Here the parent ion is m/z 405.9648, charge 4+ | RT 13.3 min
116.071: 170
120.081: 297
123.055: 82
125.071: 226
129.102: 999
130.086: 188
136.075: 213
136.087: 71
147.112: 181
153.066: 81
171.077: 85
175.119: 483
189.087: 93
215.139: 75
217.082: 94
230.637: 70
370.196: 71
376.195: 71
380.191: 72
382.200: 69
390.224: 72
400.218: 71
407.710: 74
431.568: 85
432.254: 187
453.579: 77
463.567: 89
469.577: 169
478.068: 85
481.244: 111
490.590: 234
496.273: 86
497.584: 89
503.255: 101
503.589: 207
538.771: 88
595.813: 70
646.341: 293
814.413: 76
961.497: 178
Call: LTDTTKFTGSHKER
Confidence: firm, 99%
Alternative assignments: none in contention
Chemical formula: C69H113N21O24
Theoretical neutral mass: 1619.8267 Da
Cleavages seen: 8 of 13
Protein match: Tubulin polymerization-promoting protein (TPPP, O94811)
Observed mass: 1619.830 Da
Annotation: 120.081 = imm. F, 175.119 = y1, 215.139 = b2, 407.710 = y7++, 432.254 = y3, 469.577 = y12+++, 481.244 = y8++, 503.255 = y13+++, 595.813 = y10++, 646.341 = y11++, 814.413 = y7, 961.497 = y8

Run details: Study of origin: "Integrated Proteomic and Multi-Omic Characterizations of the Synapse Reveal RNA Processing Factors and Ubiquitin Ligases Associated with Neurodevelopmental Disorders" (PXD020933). Species listed for the study: Homo sapiens and Mus musculus. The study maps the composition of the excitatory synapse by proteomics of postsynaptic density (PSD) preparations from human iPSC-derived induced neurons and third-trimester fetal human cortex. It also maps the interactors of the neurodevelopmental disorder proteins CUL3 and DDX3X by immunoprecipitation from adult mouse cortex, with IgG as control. enzyme=trypsin. Fragment spectra were generated by HCD and measured on Q Exactive.